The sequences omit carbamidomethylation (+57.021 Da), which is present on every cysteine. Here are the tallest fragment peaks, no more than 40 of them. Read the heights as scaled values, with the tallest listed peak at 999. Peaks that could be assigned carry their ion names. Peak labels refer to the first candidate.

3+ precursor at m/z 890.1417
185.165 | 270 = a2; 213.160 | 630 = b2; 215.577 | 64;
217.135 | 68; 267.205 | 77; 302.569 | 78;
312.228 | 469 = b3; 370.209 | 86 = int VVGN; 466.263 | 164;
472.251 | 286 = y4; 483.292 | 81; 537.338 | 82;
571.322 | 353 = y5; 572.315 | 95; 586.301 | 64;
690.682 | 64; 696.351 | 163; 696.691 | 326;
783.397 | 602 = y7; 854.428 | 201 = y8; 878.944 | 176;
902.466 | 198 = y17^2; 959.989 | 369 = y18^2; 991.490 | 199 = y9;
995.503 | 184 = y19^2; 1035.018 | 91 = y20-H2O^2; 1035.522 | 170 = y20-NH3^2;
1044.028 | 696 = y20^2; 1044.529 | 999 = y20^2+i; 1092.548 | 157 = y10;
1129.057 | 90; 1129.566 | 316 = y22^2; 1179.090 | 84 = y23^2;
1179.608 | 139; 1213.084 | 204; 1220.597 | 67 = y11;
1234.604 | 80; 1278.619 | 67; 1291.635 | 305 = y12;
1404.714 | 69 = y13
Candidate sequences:
  VLVVGNPAN[+0.9840]TNALIAQTHAPDVPAER	0.90
  VLVVGNPANTN[+0.9840]ALIAQTHAPDVPAER	0.10
These differ only in where the modification sits.
Modified residues: deamidation on N9; Monoisotopic mass: 2667.3980 Da; Precursor mass error: +2.0 ppm; Matched intensity: 77%; Backbone bonds with an ion: 16 of 25; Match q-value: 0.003; Source protein: Malate dehydrogenase (mdh, Q0RE66); Position in protein: 127-152; Neutral mass: 2667.403 Da; Order taken from the database: V1-L2, G5-N6, T10-L13, P20-D21, P23-R26

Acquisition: Sample species: Frankia alni. Experimental condition: strain: ACN14a. Protease for the digest: trypsin. Run on Q Exactive HF.